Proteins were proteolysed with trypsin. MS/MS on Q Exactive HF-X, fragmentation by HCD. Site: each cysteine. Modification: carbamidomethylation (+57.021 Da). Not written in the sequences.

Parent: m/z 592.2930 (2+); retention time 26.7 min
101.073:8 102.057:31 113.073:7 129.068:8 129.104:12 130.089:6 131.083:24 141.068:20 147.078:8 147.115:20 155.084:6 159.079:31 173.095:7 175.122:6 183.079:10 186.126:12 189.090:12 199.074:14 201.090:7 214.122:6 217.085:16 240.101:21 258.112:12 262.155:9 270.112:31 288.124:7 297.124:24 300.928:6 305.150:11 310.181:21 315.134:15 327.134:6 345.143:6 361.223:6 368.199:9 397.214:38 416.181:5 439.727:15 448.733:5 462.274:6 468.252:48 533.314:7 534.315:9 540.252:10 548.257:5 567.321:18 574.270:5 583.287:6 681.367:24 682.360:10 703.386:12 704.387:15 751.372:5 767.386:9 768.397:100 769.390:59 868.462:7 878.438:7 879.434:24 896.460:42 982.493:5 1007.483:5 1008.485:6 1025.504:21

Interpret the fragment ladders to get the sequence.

Precursor record: m/z 592.2930 | charge 2+ | neutral mass 1182.571 Da.

y series, read from the C-terminus, starting from water plus a proton (19.018):
y1 147.115: +128.097 = K
y2 310.181: +163.066 = Y
y3 397.214: +87.033 = S
y4 468.252: +71.038 = A
y5 567.321: +99.069 = V
y6 681.367: +114.046 = N
y7 768.397: +87.030 = S
y8 896.460: +128.063 = Q
y9 1025.504: +129.044 = E
The last y ion falls 158.07 short of MH+, which corresponds to a mass that would fit A + S, or G + T

b-ion series, N-terminus onward, starting at 1.007 (a proton):
b2 159.079: +158.072 = a mass that would fit A + S, or G + T
b3 288.124: +129.045 = E
b4 416.181: +128.057 = Q

Combined: [gap 158.072]EQSNVASYK. These steps give only the mass of each gap.

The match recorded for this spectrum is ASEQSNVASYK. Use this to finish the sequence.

158.072: AS, 158.069 by calculation
Whole peptide: calculated 1182.552 Da, measured 1182.571.

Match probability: 0.99
Fragment ions:
147.115,y1
310.181,y2
397.214,y3
468.252,y4
567.321,y5
681.367,y6
768.397,y7
896.460,y8
448.733,y8^2+
1025.504,y9
159.079,b2
288.124,b3
416.181,b4
129.104,y1-H2O
130.089,y1-NH3
751.372,y7-NH3
879.434,y8-NH3
439.727,y8-H2O^2+
1008.485,y9-NH3
548.257,y10-NH3^2+
141.068,b2-H2O
270.112,b3-H2O
131.083,a2
583.287,p-H2O^2+
186.126,internal-NV-CO
189.090,internal-SE-CO
199.074,internal-SE-H2O
214.122,internal-NV
217.085,internal-SE
240.101,internal-EQ-H2O
258.112,internal-EQ
327.134,internal-SEQ-H2O
345.143,internal-SEQ
101.073,Q immonium
102.057,E immonium